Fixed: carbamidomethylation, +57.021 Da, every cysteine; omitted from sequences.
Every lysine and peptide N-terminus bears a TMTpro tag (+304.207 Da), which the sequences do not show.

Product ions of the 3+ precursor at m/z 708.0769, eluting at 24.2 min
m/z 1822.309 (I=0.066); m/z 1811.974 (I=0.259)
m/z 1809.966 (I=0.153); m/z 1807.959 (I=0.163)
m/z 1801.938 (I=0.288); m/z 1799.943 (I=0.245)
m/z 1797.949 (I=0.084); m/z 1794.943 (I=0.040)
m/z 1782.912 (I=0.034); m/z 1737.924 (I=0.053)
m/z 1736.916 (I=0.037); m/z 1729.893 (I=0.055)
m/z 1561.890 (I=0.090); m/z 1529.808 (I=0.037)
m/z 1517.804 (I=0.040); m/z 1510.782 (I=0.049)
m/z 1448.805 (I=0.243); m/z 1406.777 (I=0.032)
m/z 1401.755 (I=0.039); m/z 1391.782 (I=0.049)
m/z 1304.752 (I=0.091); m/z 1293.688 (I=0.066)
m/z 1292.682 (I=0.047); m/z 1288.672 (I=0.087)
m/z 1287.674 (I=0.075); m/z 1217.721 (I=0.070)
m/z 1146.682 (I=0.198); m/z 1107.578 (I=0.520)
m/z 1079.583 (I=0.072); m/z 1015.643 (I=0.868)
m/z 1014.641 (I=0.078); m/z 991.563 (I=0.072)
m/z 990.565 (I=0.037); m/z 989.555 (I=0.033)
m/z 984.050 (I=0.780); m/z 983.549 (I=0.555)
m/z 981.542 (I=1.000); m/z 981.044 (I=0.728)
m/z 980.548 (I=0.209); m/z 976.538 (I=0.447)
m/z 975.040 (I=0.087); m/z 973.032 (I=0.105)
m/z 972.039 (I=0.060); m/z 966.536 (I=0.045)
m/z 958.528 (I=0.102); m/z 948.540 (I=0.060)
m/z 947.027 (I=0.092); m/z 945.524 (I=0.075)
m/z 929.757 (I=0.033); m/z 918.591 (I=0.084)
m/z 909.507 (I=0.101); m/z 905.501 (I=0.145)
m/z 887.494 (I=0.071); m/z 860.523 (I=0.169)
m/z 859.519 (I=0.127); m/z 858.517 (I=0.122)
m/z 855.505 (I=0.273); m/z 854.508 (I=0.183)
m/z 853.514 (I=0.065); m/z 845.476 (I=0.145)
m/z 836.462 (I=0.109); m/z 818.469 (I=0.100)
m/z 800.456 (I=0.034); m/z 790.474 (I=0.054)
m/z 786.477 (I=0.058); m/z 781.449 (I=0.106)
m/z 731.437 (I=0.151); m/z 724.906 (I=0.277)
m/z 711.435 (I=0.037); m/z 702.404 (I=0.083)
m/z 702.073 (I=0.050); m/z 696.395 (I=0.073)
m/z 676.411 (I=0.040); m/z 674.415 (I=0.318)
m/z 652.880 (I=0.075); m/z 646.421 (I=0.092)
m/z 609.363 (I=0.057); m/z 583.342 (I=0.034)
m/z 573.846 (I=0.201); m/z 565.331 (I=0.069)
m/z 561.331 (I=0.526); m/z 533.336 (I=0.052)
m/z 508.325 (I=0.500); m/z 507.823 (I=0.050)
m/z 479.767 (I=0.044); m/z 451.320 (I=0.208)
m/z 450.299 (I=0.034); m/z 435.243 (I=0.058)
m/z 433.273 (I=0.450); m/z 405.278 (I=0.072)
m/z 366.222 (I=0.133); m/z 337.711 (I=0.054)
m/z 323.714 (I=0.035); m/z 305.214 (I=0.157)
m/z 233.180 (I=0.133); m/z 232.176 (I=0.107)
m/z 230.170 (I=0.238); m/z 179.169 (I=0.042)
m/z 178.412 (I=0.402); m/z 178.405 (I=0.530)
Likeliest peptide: not identified

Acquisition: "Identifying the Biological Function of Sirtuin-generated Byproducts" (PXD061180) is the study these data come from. The sample derives from Homo sapiens. Sample details: strain: HCT116; material: cell lysate; extract: soluble fraction after 48-58 °C heat gradient; multiplexed treatments: water control, O-acetyl-ADP-ribose, ADP-ribose, nicotinamide, NAD, AMP (1 mM each). Digestion was done with trypsin. Instrument and fragmentation method: Orbitrap Fusion Lumos, HCD.